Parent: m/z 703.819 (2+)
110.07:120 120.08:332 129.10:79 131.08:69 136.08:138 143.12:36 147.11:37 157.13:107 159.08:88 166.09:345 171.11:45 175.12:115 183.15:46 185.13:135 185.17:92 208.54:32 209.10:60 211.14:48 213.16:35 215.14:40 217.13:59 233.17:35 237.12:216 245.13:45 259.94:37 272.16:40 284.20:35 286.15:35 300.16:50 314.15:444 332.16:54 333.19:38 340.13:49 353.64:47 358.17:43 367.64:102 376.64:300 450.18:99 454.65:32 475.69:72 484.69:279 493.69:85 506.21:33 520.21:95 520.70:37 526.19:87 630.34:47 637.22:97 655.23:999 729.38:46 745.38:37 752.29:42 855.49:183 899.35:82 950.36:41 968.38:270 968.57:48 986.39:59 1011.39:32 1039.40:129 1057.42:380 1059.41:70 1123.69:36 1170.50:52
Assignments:
| m/z | ion |
|---|---|
| 166.09 | y1 |
| 237.12 | y2 |
| 209.10 | b2 |
| 526.19 | b5 |
| 655.23 | b6 |
| 752.29 | b7 |
| 376.64 | b7 2+ |
| 899.35 | b8 |
| 450.18 | b8 2+ |
| 986.39 | b9 |
| 493.69 | b9 2+ |
| 1057.42 | b10 |
| 1170.50 | b11 |
| 637.22 | b6-H2O |
| 367.64 | b7-H2O 2+ |
| 968.38 | b9-H2O |
| 484.69 | b9-H2O 2+ |
| 1039.40 | b10-H2O |
| 520.21 | b10-H2O 2+ |
| 131.08 | internal AS-CO |
| 157.13 | internal AL-CO |
| 159.08 | internal AS |
| 185.13 | internal AL |
| 217.13 | internal PF-CO |
| 245.13 | internal PF |
| 314.15 | internal PFS-H2O |
| 332.16 | internal PFS |
| 110.07 | imm(H) |
| 120.08 | imm(F) |
Proposed peptide: HASDDEPFSALAF - confident
Mods: none; Calculated mass: 1405.6150 Da; Explained intensity: 74%; Bonds covered: 9 of 12; Measured neutral mass: 1405.623 Da; Cleavage: one end was not made by the enzyme

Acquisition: Digestion enzyme: trypsin. The fragmentation method was HCD, and the measurements were made on Q Exactive.